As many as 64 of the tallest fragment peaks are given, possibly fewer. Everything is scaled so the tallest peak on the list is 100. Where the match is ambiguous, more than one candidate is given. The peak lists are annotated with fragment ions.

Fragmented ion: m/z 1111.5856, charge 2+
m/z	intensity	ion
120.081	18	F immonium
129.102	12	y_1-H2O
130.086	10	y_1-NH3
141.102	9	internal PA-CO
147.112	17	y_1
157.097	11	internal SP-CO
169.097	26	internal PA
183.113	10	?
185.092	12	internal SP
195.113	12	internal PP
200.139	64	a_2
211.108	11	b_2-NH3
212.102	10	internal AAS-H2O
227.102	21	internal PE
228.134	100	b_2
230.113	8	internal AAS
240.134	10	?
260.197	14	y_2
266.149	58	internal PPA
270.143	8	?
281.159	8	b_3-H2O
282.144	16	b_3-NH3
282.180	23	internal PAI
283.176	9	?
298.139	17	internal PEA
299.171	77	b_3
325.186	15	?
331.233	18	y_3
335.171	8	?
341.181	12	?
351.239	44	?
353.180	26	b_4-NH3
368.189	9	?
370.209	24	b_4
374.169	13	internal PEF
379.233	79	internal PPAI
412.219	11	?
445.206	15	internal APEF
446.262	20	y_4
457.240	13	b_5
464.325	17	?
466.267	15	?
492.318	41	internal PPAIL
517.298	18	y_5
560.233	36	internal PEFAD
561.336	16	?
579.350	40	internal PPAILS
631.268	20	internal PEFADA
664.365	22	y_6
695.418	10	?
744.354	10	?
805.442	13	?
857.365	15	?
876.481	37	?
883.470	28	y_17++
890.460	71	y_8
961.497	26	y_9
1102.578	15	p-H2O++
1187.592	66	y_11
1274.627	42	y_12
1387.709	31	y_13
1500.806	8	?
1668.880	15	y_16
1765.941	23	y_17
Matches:
- NLAASPPAILSPEAPEFADALK: confident
Formula: C101H160N24O32 | Monoisotopic mass: 2221.1630 Da | Share of listed intensity explained: 82% | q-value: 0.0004

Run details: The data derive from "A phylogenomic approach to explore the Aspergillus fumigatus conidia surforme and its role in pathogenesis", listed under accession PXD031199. Digestion: trypsin. These spectra were measured on Q Exactive HF.